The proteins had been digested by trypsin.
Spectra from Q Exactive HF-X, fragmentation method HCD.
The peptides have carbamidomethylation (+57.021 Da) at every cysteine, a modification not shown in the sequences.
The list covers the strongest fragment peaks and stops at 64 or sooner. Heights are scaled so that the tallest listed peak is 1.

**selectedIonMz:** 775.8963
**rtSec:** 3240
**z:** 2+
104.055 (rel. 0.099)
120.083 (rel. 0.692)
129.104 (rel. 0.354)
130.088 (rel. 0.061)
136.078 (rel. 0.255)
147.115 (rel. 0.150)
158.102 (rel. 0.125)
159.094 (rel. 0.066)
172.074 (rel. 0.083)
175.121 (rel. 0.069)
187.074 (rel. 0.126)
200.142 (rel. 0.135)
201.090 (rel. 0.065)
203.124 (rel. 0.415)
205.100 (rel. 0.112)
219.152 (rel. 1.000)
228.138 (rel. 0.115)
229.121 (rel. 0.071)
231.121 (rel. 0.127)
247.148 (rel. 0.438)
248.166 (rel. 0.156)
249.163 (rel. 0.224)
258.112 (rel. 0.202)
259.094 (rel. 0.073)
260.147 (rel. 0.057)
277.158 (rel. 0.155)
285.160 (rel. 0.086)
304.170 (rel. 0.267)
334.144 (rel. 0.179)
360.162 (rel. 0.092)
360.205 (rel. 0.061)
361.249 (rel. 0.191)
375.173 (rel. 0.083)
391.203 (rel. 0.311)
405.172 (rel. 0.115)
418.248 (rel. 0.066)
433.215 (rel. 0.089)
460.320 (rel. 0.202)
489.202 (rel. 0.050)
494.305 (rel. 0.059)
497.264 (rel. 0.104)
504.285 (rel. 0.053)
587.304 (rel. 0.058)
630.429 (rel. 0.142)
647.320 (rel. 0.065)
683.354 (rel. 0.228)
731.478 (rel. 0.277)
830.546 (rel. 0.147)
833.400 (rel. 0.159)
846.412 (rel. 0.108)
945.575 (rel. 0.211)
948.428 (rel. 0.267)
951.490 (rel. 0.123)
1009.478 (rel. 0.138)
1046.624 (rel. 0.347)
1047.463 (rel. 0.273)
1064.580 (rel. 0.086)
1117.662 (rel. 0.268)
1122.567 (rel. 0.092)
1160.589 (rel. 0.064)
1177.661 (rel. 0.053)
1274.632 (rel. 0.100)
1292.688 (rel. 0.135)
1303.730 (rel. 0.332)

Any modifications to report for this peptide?
Nope.

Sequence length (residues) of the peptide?
13 amino acid residues.

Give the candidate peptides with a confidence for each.
YLNIVDWNDAATR
Confidence: 0.99
Close rivals: none close

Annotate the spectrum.
- 391.203: b3
- 948.428: y8
- 136.078: imm(Y)
- 249.163: a2
- 833.400: y7
- 277.158: b2
- 1274.632: y11
- 175.121: y1
- 159.094: imm(W)
- 418.248: y4
- 647.320: y6
- 1160.589: y10
- 504.285: b4
Probable co-eluting peptide: VFGEATDVTGIVLTK, 2+, precursor 775.44. Ions: y1 147.115, b2 247.148, y2 248.166, b3 304.170, y3 361.249, b4 433.215, y4 460.320, y6 630.429, y7 731.478, y8 830.546, y9 945.575, y10 1046.624, y11 1117.662, y13 1303.730